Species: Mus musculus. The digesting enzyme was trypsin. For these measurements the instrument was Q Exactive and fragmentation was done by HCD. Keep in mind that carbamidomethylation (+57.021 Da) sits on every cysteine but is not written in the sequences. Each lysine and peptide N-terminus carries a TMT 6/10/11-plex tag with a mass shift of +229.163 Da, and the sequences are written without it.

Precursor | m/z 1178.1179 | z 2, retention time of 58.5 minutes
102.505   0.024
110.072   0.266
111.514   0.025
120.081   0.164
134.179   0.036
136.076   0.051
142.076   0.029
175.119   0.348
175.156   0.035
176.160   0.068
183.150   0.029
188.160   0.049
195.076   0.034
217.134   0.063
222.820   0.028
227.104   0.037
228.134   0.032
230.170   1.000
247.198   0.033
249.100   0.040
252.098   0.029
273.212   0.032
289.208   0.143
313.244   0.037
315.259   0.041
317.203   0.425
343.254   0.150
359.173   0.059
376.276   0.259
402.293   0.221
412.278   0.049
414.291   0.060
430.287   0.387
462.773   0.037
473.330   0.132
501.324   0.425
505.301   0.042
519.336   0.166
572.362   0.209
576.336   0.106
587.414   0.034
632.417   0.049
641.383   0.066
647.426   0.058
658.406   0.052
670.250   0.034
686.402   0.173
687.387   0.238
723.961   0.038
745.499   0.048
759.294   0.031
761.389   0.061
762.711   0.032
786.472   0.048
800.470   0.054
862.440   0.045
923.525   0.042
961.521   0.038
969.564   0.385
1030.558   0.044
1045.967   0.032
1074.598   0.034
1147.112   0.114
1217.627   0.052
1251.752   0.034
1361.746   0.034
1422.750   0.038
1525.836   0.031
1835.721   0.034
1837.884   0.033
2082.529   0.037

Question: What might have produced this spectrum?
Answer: SIAANM[+15.9949]TFAEIVTPFNIDR
Posterior probability: 0.99

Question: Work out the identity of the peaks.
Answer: 175.12 (y1); 761.39 (y6); 862.44 (y7); 961.52 (y8); 1074.60 (y9); 317.20 (b1); 430.29 (b2); 501.32 (b3); 572.36 (b4); 686.40 (b5); 1837.88 (y16-NH3); 412.28 (b2-H2O); 289.21 (a1); 402.29 (a2); 473.33 (a3); 658.41 (a5); 359.17 (internal PFN); 120.08 (imm F); 230.17 (whole tag)

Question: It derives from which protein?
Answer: DNA-directed RNA polymerase II subunit RPB1 (Polr2a, P08775), residues 383 to 401.

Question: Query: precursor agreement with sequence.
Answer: Expected m/z 1178.1144; deviation +2.9 ppm.